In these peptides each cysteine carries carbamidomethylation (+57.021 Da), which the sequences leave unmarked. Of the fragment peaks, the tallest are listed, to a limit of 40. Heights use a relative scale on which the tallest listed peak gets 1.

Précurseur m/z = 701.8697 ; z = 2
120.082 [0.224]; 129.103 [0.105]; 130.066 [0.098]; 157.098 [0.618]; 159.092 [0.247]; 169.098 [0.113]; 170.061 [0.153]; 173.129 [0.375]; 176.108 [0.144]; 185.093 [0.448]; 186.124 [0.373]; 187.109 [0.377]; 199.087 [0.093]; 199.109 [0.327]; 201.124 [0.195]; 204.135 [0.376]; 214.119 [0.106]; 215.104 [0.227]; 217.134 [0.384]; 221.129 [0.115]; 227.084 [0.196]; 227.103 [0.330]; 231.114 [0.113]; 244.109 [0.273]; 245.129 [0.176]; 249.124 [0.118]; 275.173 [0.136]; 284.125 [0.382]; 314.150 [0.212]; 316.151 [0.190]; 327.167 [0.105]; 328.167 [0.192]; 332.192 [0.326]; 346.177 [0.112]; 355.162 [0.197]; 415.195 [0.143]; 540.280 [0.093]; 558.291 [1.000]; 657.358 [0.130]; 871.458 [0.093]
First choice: SPFTVDVVPEGAGK
How sure: firm
Modified residues: none
Calculated mass: 1401.7140 Da
Cleavages seen: 7 of 13
Protein's organism: Mytilus galloprovincialis
Measured neutral mass: 1401.725 Da
Residues whose order the peaks leave open: S1-P2, F3-V5, D6-V7, P9-E10, G13-K14
Peak annotations:
120.082 [0.224] "F immonium"; 129.103 [0.105] "y1-H2O"; 130.066 [0.098] "?"; 157.098 [0.618] "a2"; 159.092 [0.247] "?"; 169.098 [0.113] "?"; 170.061 [0.153] "?"; 173.129 [0.375] "internal TV-CO"; 176.108 [0.144] "?"; 185.093 [0.448] "b2"; 186.124 [0.373] "y2-H2O"; 187.109 [0.377] "y2-NH3"; 199.087 [0.093] "?"; 199.109 [0.327] "internal PE-CO"; 201.124 [0.195] "internal TV"; 204.135 [0.376] "y2"; 214.119 [0.106] "?"; 215.104 [0.227] "internal VD"; 217.134 [0.384] "internal PF-CO"; 221.129 [0.115] "internal FT-CO"; 227.084 [0.196] "?"; 227.103 [0.330] "internal PE"; 231.114 [0.113] "internal FT-H2O"; 244.109 [0.273] "?"; 245.129 [0.176] "internal PF"; 249.124 [0.118] "internal FT"; 275.173 [0.136] "y3"; 284.125 [0.382] "internal PEG"; 314.150 [0.212] "b3-H2O"; 316.151 [0.190] "internal TVD"; 327.167 [0.105] "?"; 328.167 [0.192] "internal PFT-H2O"; 332.192 [0.326] "y4"; 346.177 [0.112] "internal PFT"; 355.162 [0.197] "internal PEGA"; 415.195 [0.143] "b4-H2O"; 540.280 [0.093] "y6-H2O"; 558.291 [1.000] "y6"; 657.358 [0.130] "y7"; 871.458 [0.093] "y9"

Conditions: The sample under study is from Mytilus galloprovincialis. Conditions of this sample: material: digestive gland. Protein digestion was performed with trypsin. Instrument = LTQ Orbitrap Velos.